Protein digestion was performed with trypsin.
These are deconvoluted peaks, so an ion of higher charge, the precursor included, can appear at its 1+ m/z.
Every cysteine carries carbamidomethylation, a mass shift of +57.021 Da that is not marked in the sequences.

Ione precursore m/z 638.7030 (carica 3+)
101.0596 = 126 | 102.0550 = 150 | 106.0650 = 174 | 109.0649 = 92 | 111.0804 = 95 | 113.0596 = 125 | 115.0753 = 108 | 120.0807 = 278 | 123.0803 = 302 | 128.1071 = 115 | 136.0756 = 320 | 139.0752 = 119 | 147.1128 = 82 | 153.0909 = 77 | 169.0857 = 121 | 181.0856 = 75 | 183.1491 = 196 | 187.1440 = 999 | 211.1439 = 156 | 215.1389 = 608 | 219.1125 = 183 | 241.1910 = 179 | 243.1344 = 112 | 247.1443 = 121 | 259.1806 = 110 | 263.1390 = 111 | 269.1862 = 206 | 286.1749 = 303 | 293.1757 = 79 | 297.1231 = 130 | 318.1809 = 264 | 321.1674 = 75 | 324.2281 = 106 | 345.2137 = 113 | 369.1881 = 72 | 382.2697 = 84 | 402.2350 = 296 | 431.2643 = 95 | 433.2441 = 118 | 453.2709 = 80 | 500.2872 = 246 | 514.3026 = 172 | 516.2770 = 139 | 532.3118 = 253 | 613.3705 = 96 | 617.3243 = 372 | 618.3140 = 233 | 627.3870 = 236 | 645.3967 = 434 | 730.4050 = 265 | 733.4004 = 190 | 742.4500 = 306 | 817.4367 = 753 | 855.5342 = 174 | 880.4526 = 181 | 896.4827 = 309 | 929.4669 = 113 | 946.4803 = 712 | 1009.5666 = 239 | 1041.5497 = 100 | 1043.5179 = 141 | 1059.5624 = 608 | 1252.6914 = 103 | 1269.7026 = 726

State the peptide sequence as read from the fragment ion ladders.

Precursor (3+) at m/z 638.7030: neutral mass 1913.087 Da.

y ladder (C-terminus first), start = water + proton (19.018):
y1 147.1128: +128.0950 = K
y3 345.2137: +198.1009 = a gap that fits P + T (order open)
y4 402.2350: +57.0213 = G
y5 516.2770: +114.0420 = N
y6 617.3243: +101.0473 = T
y7 730.4050: +113.0807 = L/I
y8 817.4367: +87.0317 = S
y9 946.4803: +129.0436 = E
y10 1059.5624: +113.0821 = L/I
y12 1269.7026: +210.1402 = a gap that fits L/I + P (order open)
Going from the last y ion to the whole peptide (MH+): 644.39 = an unread stretch

b ladder, starting at 1.007 for a proton, read from the N-terminus:
b2 215.1389: +214.1316 = a gap that fits L/I + T (order open)
b3 286.1749: +71.0360 = A
b4 433.2441: +147.0692 = F
b5 532.3118: +99.0677 = V
b6 645.3967: +113.0849 = L/I
b7 742.4500: +97.0533 = P
b8 855.5342: +113.0842 = L/I

These steps get as far as [214.1316 Da]AFVLPLLESLTNG[198.1009 Da]K, leaving the gaps open. L stands for leucine or isoleucine, which have the same mass.

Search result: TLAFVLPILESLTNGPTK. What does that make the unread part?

214.1316: TL, 214.132 by calculation
198.1009: PT, 198.100 by calculation
Whole peptide: calculated 1913.087 Da, measured 1913.087.

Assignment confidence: near certain, 99%
Fragment annotation: y1 = 147.1128, y3 = 345.2137, y4 = 402.2350, y5 = 516.2770, y6 = 617.3243, y7 = 730.4050, y8 = 817.4367, y9 = 946.4803, y10 = 1059.5624, y12 = 1269.7026, b2 = 215.1389, b3 = 286.1749, b4 = 433.2441, b5 = 532.3118, b6 = 645.3967, b7 = 742.4500, b8 = 855.5342, y10-H2O = 1041.5497, b5-H2O = 514.3026, b6-H2O = 627.3870, a2 = 187.1440, LP-CO internal = 183.1491, LP internal = 211.1439, AF internal = 219.1125, LE internal = 243.1344, FV internal = 247.1443, AFV internal = 318.1809, LPI internal = 324.2281, LAFV internal = 431.2643, PILE internal = 453.2709, immonium E = 102.0550, immonium F = 120.0807